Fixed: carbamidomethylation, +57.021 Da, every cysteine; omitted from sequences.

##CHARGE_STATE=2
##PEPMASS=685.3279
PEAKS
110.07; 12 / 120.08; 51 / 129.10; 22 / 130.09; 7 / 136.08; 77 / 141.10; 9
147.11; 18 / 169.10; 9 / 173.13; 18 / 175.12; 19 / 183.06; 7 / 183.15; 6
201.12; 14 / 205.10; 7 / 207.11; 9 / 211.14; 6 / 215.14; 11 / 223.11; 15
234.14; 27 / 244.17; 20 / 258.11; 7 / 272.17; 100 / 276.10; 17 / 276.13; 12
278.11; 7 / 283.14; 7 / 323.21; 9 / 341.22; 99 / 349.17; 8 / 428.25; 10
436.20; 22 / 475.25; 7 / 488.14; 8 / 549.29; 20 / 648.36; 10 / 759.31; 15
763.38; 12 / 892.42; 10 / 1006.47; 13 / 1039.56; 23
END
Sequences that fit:
1. LSYNEDVLSDSK - 99%
Modifications: none
Calculated monoisotopic mass: 1368.6409 Da
Explained intensity: 36%
Measured neutral mass: 1368.641 Da
Annotation: Y immonium = 136.08, y_2 = 234.14, y_4 = 436.20, y_1-18 = 129.10, y_5 = 549.29, a_2 = 173.13, y_1 = 147.11, b_2 = 201.12, y_9 = 1006.47, y_7 = 763.38, y_6 = 648.36, y_8 = 892.42, y_3 = 349.17, y_1-17 = 130.09

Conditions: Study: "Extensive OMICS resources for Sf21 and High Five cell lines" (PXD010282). Species listed for the study: Spodoptera frugiperda and Trichoplusia ni. Sample conditions: strain: Sf21; material: cells; extract: tryptic peptides, high pH reversed-phase prefractionated; method: MaxQuant Andromeda peak list, HCD FTMS. Cleaved with trypsin. Processing: isotope clusters collapsed and converted to charge 1; other peaks left as measured.